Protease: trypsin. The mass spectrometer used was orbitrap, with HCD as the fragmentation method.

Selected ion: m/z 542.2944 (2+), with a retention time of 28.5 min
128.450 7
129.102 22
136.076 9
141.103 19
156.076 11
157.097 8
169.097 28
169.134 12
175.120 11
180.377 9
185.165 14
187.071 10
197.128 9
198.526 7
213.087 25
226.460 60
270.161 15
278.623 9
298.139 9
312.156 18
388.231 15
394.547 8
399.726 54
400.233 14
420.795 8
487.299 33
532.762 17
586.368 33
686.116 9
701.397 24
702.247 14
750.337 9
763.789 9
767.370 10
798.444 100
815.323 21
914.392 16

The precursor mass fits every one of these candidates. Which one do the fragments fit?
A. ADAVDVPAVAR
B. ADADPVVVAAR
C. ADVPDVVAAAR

C, sequence ADVPDVVAAAR.

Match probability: 99%
Assignments: 798.444 (y8); 399.726 (y8^2); 586.368 (y6); 487.299 (y5); 701.397 (y7); 312.156 (int(DVP)); 388.231 (y4); 175.120 (y1); 187.071 (b2)